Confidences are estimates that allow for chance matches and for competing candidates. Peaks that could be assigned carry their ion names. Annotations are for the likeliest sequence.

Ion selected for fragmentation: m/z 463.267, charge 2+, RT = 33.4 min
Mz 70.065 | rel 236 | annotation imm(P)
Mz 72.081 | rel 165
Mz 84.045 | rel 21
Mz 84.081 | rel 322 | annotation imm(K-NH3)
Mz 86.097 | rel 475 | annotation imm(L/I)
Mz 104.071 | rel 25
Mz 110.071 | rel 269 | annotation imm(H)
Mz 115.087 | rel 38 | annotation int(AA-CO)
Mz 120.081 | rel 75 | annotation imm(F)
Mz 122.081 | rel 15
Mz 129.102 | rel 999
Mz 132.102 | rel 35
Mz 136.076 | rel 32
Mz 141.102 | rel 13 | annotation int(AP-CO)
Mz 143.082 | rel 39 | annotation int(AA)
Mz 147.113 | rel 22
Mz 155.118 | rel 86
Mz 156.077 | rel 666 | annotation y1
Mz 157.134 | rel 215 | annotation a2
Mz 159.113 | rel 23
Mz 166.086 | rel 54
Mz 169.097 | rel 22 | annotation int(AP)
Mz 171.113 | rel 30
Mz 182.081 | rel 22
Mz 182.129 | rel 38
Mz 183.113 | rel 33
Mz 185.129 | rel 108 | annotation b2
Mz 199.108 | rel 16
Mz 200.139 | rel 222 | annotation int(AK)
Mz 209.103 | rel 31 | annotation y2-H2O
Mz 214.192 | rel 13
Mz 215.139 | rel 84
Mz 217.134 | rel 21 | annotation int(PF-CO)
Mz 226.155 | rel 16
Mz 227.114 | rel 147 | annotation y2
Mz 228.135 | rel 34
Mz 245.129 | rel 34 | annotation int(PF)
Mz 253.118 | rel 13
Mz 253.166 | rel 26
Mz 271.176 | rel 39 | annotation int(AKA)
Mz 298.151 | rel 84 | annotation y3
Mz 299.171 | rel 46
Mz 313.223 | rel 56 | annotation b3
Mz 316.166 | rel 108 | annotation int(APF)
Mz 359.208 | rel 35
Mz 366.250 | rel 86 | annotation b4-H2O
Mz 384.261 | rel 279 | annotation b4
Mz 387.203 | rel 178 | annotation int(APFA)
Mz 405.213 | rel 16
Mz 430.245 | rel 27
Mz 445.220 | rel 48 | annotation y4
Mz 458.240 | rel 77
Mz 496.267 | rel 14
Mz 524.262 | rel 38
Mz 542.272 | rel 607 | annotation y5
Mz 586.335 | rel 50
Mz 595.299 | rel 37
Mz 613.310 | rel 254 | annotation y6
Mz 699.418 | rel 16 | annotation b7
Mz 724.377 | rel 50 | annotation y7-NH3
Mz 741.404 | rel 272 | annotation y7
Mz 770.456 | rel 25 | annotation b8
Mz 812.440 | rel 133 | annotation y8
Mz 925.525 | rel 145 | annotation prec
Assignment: LAKAPFAAH (prob. 0.99)
Matched intensity: 71% | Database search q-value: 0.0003 | Order taken from the database: none

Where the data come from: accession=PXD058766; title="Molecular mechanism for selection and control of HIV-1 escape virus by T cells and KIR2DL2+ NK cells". Species in the dataset: Homo sapiens and Human immunodeficiency virus 1. Recorded for this sample: strain: CD4.221-C*12:02; material: B lymphoblastoid cells; treatment: HIV-1 NL4-3 PolV472A infection; genotype: virus Pol V472A mutant; time: 3 days post infection; extract: HLA class I peptides (W6/32 immunoprecipitation); fraction: even fraction pool. Take into account that no protease digestion was applied to these peptides. Data acquired on Q Exactive HF.